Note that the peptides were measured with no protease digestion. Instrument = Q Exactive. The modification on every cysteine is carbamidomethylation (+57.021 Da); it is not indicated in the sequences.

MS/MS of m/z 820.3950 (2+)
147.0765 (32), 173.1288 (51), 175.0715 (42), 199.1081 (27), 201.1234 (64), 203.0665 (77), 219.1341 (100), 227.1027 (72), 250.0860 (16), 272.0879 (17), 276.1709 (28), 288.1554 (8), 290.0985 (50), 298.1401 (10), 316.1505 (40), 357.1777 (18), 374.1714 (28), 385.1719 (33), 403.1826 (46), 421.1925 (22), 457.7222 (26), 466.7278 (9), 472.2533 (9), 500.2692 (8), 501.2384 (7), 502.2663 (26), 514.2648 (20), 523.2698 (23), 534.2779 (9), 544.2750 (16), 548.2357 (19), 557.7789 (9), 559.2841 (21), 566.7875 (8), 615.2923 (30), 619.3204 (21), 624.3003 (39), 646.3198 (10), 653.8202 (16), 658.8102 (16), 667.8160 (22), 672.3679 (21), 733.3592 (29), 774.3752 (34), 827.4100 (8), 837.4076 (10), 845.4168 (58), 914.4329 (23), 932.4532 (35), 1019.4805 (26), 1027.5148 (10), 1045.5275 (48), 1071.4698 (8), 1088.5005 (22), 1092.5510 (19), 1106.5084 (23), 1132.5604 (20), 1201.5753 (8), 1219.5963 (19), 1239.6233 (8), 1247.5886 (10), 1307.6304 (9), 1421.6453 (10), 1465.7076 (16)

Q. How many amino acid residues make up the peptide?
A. 16 residues in total.

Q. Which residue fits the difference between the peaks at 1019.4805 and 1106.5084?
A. The interval measures 87.0279 and matches serine (S), residue mass 87.0320.

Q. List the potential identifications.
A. SSPEFKGSQASLSDSL
Confidence: secure
Close rivals: none

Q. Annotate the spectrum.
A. a2 147.08, b2 175.07, y2-H2O 201.12, y2 219.13, internal SDS-H2O 272.09, internal SLS 288.16, internal SDS 290.10, y3-H2O 316.15, internal PEF 374.17, y4-H2O 403.18, y4 421.19, b10-H2O 2+ 501.24, internal PEFK 502.27, y5 534.28, b5 548.24, internal PEFKG 559.28, internal PEFKGS 646.32, b13 2+ 653.82, b7 733.36, b10 1019.48, b11-H2O 1088.50, y11 1092.55, b11 1106.51, b12-H2O 1201.58, b12 1219.60, y12 1239.62, b14 1421.65, y14 1465.71

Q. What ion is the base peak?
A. For m/z 219.1341, the assignment is y2: the last 2 residues (SL), charge 1+.

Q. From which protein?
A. Ras and Rab interactor 3 (Rin3, P59729, Mus musculus), residues 521 to 536.

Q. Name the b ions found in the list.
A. b2, b5, b7, b10, b11, b12, b13 and b14.